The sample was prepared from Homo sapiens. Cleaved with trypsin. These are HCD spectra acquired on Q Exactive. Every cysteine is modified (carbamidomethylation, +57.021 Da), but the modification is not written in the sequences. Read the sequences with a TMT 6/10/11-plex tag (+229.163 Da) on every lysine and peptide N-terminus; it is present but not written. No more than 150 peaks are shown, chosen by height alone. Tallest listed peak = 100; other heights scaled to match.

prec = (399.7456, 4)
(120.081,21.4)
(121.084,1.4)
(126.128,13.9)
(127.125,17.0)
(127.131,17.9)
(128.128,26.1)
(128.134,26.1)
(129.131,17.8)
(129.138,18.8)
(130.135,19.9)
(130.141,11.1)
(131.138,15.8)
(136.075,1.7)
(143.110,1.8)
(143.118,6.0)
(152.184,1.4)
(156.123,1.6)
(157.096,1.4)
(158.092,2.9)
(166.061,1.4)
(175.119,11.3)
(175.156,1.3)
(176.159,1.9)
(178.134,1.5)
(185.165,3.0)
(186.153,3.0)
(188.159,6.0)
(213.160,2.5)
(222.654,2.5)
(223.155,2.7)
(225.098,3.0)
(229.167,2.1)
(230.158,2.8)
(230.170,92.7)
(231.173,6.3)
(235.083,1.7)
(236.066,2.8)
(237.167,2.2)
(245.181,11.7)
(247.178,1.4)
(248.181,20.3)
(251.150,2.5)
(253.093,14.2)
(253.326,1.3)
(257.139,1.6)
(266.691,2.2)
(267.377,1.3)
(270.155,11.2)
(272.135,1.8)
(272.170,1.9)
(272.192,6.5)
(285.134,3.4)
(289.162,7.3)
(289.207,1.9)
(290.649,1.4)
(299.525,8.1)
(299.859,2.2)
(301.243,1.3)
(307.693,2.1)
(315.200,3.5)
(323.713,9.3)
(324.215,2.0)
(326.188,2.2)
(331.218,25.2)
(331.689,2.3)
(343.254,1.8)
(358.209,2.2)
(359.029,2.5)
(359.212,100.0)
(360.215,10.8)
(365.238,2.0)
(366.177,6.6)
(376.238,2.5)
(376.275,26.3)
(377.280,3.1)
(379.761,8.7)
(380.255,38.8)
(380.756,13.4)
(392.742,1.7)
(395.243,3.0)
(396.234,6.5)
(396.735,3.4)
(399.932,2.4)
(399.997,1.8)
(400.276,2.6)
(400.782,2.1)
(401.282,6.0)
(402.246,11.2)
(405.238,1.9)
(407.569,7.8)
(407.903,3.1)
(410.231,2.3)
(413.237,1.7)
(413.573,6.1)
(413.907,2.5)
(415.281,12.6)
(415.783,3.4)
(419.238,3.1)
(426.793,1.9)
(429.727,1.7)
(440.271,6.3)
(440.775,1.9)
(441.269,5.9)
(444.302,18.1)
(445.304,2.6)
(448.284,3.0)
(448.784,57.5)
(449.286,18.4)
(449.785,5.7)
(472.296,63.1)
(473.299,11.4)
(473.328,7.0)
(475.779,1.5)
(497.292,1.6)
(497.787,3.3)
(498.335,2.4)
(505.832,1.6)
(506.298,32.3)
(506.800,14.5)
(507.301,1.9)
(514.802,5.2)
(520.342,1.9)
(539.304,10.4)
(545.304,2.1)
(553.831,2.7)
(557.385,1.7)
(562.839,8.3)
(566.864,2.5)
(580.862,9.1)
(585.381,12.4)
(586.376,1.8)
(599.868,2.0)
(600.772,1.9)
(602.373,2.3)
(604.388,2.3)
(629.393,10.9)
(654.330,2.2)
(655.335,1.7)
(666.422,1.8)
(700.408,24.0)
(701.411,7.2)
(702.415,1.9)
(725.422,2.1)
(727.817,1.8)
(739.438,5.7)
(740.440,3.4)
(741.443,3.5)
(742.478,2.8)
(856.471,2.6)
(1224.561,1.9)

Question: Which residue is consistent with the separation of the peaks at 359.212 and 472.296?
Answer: The match is leucine or isoleucine (L/I): gap 113.084, residue mass 113.084.

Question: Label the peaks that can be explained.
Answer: 126.128 [reporter ion]; 127.125 [reporter ion]; 127.131 [reporter ion]; 128.128 [reporter ion]; 128.134 [reporter ion]; 129.131 [reporter ion]; 129.138 [reporter ion]; 130.135 [reporter ion]; 130.141 [reporter ion]; 131.138 [reporter ion]; 223.155 [internal HL-CO]; 225.098 [internal DH-CO]; 230.170 [intact tag]; 231.173 [intact tag M+1]; 251.150 [internal HL]; 253.093 [internal DH]; 266.691 [y2++]; 299.525 [y5+++]; 299.859 [y5+++ M+1]; 315.200 [y3-NH3++]; 323.713 [y3++]; 324.215 [y3++ M+1]; 331.218 [a1]; 359.212 [b1]; 360.215 [b1 M+1]; 366.177 [internal LDH]; 376.275 [y1]; 377.280 [y1 M+1]; 380.255 [y4++]; 380.756 [y4++ M+1]; 395.243 [parent-H2O++++]; 407.569 [b8+++]; 407.903 [b8+++ M+1]; 410.231 [b5-H2O++]; 419.238 [b5++]; 440.271 [y5-NH3++]; 440.775 [y5-NH3++ M+1]; 444.302 [a2]; 445.304 [a2 M+1]; 448.784 [y5++]; 449.286 [y5++ M+1]; 449.785 [y5++ M+2]; 472.296 [b2]; 473.299 [b2 M+1]; 475.779 [b6++]; 497.292 [y6-H2O++]; 497.787 [y6-NH3++]; 506.298 [y6++]; 506.800 [y6++ M+1]; 507.301 [y6++ M+2]; 553.831 [y7-H2O++]; 557.385 [a3]; 562.839 [y7++]; 585.381 [b3]; 629.393 [y3-NH3]; 700.408 [b4]; 701.411 [b4 M+1]; 702.415 [b4 M+2]; 742.478 [y4-NH3]

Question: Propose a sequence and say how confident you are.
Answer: EILDHLNRK
Assignment confidence: 99%